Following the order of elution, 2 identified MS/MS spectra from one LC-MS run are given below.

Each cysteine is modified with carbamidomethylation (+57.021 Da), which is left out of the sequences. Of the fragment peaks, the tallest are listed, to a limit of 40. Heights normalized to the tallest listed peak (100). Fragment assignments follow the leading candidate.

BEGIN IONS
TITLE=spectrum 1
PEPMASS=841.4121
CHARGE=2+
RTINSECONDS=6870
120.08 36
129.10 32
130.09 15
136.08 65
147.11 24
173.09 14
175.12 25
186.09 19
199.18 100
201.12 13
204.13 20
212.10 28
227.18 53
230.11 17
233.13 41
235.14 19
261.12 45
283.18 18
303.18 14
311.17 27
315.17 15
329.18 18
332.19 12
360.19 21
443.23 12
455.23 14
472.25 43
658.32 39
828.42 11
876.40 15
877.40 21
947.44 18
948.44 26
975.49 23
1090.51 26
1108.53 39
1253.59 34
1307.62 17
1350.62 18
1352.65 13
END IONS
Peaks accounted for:
| m/z | ion |
|---|---|
| 175.12 | y1 +R |
| 303.18 | y2 +Q |
| 658.32 | y5 +PEE |
| 828.42 | y7 +AV |
| 975.49 | y8 +F |
| 1090.51 | y9 +D |
| 1253.59 | y10 +Y |
| 1352.65 | y11 +V |
| 230.11 | b3 +AGT |
| 329.18 | b4 +V |
| 212.10 | b3-H2O |
| 311.17 | b4-H2O |
| 120.08 | immonium F |
| 136.08 | immonium Y |
Leading candidate: AGTVVYDFAVPEEQR as its M+1 isotope
Conf.: 90%
Monoisotopic mass: 1679.8155 Da
Matched intensity: 35%
Bond coverage: 9 of 14
Order taken from the database: A1-T3, A9-V10, P11-E13

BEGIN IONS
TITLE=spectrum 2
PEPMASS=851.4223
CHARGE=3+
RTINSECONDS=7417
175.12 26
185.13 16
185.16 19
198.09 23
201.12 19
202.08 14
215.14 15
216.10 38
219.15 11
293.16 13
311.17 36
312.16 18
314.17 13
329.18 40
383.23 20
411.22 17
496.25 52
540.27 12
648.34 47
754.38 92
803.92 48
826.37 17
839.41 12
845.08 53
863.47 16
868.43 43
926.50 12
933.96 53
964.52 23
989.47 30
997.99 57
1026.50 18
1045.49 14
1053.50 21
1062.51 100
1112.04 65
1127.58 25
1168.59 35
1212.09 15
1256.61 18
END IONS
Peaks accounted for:
| m/z | ion |
|---|---|
| 175.12 | y1 +R |
| 496.25 | y4 +TYG |
| 826.37 | y8 |
| 1026.50 | y10 +TV |
| 648.34 | y12²⁺ +RI |
| 754.38 | y14²⁺ +PD |
| 803.92 | y15²⁺ +V |
| 868.43 | y16²⁺ +E |
| 933.96 | y17²⁺ +M |
| 997.99 | y18²⁺ +Q |
| 1062.51 | y19²⁺ +E |
| 1112.04 | y20²⁺ +V |
| 1168.59 | y21²⁺ +L |
| 1212.09 | y22²⁺ +S |
| 216.10 | b2 +QS |
| 329.18 | b3 +L |
| 989.47 | y18-NH3²⁺ |
| 1053.50 | y19-H2O²⁺ |
| 198.09 | b2-H2O |
| 311.17 | b3-H2O |
| 312.16 | b3-NH3 |
| 411.22 | b4-NH3 |
| 540.27 | b5-NH3 |
| 845.08 | parent-H2O³⁺ |
| 201.12 | internal-SL |
| 215.14 | internal-IT |
Leading candidate: QSLVEQMEVPDRITVTGGDTYGR as its M+1 isotope
Conf.: 99%
Monoisotopic mass: 2550.2384 Da
Matched intensity: 81%
Bond coverage: 14 of 22
Order taken from the database: P10-D11, R12-I13, T14-V15, T16-D19, T20-G22

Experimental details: Species listed for the study: Caenorhabditis elegans and Homo sapiens. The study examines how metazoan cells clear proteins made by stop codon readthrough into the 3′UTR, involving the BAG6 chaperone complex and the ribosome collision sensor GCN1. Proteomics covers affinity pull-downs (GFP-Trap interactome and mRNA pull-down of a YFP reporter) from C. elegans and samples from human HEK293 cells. Digestion enzyme: trypsin. Acquisition: HCD on Q Exactive HF.